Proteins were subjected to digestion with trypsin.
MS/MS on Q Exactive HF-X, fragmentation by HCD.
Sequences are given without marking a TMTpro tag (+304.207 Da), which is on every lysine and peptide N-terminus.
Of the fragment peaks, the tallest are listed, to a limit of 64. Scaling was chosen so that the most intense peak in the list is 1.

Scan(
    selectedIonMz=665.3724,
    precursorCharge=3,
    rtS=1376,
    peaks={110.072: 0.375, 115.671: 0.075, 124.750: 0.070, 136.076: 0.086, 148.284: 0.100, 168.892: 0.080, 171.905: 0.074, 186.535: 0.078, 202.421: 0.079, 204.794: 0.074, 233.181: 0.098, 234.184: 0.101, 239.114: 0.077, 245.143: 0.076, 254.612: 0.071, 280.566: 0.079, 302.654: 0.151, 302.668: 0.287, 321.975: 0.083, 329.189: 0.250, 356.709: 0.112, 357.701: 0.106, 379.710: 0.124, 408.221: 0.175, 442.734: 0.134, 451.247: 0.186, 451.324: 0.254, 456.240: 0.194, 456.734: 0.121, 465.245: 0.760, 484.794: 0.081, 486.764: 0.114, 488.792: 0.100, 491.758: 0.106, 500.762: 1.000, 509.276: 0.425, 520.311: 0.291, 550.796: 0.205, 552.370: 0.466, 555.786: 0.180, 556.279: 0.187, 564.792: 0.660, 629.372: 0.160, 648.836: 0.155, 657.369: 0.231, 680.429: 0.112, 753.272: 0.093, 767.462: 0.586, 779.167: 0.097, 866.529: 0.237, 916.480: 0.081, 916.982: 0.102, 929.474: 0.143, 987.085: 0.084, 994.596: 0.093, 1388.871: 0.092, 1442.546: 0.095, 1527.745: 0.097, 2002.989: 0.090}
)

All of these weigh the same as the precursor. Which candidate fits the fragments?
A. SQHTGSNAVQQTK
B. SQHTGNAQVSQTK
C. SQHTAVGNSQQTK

Answer: B (SQHTGNAQVSQTK). Ion matches (b and y): 8 for A, 15 for B and 7 for C.

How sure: 0.99
Labelled peaks:
m/z 110.072: imm H
m/z 239.114: internal-HT
m/z 329.189: b3^2+
m/z 379.710: b4^2+
m/z 408.221: b5^2+
m/z 451.324: y1
m/z 456.240: b6-18^2+
m/z 456.734: b6-17^2+
m/z 465.245: b6^2+
m/z 488.792: y6-18^2+
m/z 491.758: b7-18^2+
m/z 500.762: b7^2+
m/z 520.311: b2
m/z 552.370: y2
m/z 555.786: b8-18^2+
m/z 556.279: b8-17^2+
m/z 564.792: b8^2+
m/z 629.372: a3
m/z 648.836: b10-18^2+
m/z 657.369: b3
m/z 680.429: y3
m/z 767.462: y4
m/z 866.529: y5
m/z 929.474: b6
m/z 994.596: y6